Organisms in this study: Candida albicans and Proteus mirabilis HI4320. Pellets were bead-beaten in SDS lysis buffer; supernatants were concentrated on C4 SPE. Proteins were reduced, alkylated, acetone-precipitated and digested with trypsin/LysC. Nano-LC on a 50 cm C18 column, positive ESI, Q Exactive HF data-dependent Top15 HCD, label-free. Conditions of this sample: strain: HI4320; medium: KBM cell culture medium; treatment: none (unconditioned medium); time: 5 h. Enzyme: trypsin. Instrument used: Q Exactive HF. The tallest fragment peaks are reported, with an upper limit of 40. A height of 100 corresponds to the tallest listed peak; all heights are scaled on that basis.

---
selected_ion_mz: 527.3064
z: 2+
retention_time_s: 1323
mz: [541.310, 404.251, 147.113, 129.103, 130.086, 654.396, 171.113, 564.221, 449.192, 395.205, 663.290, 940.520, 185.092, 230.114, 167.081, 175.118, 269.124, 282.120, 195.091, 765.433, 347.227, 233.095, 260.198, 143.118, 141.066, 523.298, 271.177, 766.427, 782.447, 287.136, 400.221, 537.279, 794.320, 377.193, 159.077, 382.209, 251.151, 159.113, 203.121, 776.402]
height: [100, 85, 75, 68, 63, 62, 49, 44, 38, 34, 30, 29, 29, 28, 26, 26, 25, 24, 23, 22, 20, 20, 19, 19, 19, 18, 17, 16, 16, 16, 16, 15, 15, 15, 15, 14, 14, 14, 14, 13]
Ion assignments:
* 147.113 = y1 +K
* 260.198 = y2 +L
* 347.227 = y3 +S
* 404.251 = y4 +G
* 541.310 = y5 +H
* 654.396 = y6 +L
* 782.447 = y7 +Q
* 940.520 = y9 +GT
* 171.113 = b2 +LG
* 400.221 = b4 +TQ
* 129.103 = y1-18
* 130.086 = y1-17
* 523.298 = y5-18
* 765.433 = y7-17
* 382.209 = b4-18
* 776.402 = b8-18
* 143.118 = a2
* 141.066 = int GT-18
* 159.077 = int GT
* 230.114 = int TQ
* 251.151 = int LH
* 269.124 = int GTQ-18
* 282.120 = int HGS
* 287.136 = int GTQ
* 395.205 = int LHGS
What it could be: {"LGTQLHGSLK": 0.99}
Mass error: +0.4 ppm | Matched intensity: 72% | Bonds covered: 9 of 9